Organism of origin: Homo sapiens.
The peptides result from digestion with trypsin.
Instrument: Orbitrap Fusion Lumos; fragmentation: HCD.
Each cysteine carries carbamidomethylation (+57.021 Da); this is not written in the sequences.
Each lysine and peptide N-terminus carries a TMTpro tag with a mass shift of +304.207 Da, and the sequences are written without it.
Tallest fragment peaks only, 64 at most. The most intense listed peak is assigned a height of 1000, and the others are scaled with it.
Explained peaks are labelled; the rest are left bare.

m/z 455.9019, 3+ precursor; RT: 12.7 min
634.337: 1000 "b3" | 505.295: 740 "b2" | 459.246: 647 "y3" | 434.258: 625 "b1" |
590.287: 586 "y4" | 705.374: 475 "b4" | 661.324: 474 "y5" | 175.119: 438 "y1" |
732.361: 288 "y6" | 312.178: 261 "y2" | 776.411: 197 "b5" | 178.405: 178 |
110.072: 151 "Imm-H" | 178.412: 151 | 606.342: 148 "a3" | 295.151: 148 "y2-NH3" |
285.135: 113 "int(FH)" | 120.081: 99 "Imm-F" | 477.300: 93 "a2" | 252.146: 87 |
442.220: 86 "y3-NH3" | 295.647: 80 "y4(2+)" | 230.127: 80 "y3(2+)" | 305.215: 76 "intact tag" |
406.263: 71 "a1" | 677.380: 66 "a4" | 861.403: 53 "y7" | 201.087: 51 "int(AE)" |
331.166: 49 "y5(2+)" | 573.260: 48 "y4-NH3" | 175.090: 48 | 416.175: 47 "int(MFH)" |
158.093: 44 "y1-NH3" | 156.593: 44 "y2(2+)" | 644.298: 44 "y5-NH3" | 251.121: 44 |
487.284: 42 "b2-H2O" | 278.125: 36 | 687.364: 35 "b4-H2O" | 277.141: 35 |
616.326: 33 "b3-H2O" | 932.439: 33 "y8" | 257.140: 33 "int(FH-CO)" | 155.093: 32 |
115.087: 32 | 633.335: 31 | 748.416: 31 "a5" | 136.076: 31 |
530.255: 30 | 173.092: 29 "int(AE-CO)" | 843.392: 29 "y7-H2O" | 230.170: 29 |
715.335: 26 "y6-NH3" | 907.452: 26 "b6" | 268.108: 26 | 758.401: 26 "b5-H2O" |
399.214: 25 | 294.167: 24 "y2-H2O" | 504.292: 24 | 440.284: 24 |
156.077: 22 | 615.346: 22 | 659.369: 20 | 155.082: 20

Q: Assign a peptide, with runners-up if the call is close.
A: EAEAAMFHR - firm, 99%